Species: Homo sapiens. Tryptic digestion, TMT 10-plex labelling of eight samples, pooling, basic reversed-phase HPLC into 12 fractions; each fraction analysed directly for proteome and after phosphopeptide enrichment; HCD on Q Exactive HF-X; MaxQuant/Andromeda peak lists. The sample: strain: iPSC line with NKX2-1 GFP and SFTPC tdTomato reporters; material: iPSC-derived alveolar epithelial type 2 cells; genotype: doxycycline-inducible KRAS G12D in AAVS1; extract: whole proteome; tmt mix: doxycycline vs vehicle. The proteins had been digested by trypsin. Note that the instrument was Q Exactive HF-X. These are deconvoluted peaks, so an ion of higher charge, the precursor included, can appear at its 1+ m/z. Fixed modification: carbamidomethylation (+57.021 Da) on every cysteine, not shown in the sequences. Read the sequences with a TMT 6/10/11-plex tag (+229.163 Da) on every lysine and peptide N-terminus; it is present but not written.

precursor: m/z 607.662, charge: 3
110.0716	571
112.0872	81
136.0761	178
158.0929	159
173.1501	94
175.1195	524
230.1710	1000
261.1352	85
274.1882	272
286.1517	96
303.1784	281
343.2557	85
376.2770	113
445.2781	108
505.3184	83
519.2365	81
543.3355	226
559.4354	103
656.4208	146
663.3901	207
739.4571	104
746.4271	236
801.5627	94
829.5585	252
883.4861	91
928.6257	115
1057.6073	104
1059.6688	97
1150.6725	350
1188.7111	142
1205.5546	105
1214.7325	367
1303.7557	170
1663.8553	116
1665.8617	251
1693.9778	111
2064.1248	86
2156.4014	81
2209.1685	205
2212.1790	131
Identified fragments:
- 175.1195: y1
- 519.2365: y4
- 829.5585: b3
- 928.6257: b4
- 1059.6688: b5
- 1188.7111: b6
- 158.0929: y1-NH3
- 559.4354: a1
- 801.5627: a3
- 112.0872: immonium R-NH3
- 230.1710: intact tag
Sequence: KIEVMENPSCR (0.98)
PTMs: only the fixed ones
Molecular formula: C71[13C]8H135N19[15N]2O23S2
Calculated monoisotopic mass: 1819.9690 Da
Backbone bonds with an ion: 6 of 10
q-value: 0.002
Source protein: AT-rich interactive domain-containing protein 2 (ARID2, Q68CP9)
Protein positions: 1262-1272
Protein's organism: Homo sapiens
Observed mass: 1819.964 Da